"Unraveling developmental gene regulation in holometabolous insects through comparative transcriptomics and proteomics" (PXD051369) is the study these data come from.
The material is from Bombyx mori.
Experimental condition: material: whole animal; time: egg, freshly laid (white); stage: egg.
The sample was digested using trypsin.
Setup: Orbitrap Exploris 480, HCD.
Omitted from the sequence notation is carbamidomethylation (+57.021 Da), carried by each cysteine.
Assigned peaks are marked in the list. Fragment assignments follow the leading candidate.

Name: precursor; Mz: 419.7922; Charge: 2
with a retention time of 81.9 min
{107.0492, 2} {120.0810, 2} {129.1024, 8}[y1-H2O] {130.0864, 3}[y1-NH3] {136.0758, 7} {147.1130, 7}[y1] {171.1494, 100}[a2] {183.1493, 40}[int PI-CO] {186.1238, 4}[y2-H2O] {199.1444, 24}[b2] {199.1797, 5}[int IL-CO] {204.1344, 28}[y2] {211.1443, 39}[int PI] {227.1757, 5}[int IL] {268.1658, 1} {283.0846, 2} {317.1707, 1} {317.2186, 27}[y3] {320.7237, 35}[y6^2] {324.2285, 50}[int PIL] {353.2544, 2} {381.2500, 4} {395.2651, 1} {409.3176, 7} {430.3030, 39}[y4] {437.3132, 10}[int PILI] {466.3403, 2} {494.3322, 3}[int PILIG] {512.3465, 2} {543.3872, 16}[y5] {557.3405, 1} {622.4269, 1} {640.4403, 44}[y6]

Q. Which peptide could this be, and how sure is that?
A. {"VVPILIGK": 0.99}

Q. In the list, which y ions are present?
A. y1, y2, y3, y4, y5 and y6.

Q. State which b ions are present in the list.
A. b2.